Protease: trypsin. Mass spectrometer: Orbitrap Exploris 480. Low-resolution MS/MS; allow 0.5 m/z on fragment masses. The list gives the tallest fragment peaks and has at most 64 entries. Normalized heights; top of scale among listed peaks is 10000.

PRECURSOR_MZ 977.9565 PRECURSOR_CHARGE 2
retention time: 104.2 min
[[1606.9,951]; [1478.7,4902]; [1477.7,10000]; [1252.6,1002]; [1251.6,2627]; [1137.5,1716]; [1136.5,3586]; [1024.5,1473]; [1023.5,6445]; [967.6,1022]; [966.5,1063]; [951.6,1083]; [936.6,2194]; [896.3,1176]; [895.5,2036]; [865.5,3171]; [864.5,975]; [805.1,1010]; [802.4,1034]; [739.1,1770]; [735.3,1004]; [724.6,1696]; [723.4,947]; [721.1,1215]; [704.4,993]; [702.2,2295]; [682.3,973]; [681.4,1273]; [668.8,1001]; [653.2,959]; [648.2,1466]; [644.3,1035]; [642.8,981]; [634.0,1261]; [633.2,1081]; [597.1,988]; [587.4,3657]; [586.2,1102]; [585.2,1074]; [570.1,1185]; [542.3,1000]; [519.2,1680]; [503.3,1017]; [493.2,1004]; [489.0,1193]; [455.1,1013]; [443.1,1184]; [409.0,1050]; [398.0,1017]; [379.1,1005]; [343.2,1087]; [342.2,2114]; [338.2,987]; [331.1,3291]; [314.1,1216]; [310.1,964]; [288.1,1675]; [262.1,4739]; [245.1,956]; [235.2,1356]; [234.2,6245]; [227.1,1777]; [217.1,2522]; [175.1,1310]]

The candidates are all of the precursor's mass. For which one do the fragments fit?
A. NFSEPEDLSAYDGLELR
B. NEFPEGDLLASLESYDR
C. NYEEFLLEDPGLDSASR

A, that is, NFSEPEDLSAYDGLELR.

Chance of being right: 99%
Labelled peaks: 175.1 is y1+; 234.2 is a2+; 245.1 is b2-NH3+; 262.1 is b2+; 288.1 is y2+; 331.1 is b3-H2O+; 587.4 is y5+; 702.2 is y6+; 802.4 is b7-NH3+; 865.5 is y7+; 936.6 is y8+; 1023.5 is y9+; 1024.5 is y9+ iso1; 1136.5 is y10+; 1137.5 is y10+ iso1; 1251.6 is y11+; 1252.6 is y11+ iso1; 1477.7 is y13+; 1478.7 is y13+ iso1; 1606.9 is y14+